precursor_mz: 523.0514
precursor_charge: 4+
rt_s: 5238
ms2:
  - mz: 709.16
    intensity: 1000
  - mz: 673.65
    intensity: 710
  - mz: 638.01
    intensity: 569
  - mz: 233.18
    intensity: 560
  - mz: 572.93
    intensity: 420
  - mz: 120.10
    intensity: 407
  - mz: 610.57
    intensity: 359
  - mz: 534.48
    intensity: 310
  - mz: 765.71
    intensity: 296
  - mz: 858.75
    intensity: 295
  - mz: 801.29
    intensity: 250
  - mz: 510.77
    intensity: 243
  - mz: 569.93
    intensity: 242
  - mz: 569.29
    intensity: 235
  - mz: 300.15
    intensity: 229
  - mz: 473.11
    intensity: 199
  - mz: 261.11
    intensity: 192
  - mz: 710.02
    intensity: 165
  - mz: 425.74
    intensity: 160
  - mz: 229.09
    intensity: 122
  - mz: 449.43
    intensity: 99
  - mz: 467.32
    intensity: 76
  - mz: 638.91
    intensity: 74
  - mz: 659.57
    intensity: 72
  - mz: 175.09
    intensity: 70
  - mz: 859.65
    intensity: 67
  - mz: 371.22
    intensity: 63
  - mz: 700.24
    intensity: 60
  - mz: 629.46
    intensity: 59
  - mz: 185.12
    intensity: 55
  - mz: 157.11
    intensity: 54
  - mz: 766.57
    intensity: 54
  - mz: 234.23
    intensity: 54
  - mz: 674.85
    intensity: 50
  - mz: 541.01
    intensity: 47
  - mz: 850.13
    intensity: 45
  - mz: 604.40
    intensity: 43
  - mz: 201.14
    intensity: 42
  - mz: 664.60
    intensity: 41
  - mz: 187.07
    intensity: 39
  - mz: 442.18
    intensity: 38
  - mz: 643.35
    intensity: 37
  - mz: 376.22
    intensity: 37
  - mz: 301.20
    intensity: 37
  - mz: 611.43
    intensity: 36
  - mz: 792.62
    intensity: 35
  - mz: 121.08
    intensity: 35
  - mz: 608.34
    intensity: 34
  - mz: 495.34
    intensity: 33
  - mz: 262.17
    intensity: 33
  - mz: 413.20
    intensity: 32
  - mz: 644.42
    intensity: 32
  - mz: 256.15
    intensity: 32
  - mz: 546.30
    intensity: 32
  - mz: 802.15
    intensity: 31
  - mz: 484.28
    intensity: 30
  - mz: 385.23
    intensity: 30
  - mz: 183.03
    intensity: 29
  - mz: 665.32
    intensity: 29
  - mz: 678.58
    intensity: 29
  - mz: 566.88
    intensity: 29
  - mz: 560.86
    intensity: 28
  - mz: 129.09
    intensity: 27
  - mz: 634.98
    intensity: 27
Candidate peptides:
- LFLDALAAHGFHARPLLAR (firm)
Modified residues: none | Monoisotopic mass: 2088.1745 Da | Precursor mass error: +1.0 ppm | Intensity explained: 74% | Backbone bonds with an ion: 9 of 18 | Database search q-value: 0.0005 | Protein: Arylamine N-acetyltransferase (N4G62_13615, A0ABU5LSZ1) | Position in protein: 74-92 | Measured neutral mass: 2088.176 Da | Residues the ladder does not order: L1-F2, H9-G10, F11-A18
Peak annotations: imm(F) at 120.10; y1-H2O+ at 157.11; y1+ at 175.09; y2-NH3+ at 229.09; a2+ at 233.18; b2+ at 261.11; y11+++ at 425.74; y12+++ at 449.43; y13+++ at 473.11; y14+++ at 510.77; y15+++ at 534.48; y9++ at 541.01; y5+ or y10++ at 569.29; y16+++ at 572.93; y17+++ at 610.57; y11++ at 638.01; y12++ at 673.65; y13++ at 709.16; y14++ at 765.71; y15++ at 801.29; y16++ at 858.75

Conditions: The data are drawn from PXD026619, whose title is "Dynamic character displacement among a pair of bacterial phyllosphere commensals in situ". The study covers Rhizobium sp. Leaf68 and Sphingomonas sp. Leaf257. Proteolysis: trypsin. Instrument: Orbitrap Fusion, HCD. Low-resolution MS/MS; allow 0.5 m/z on fragment masses.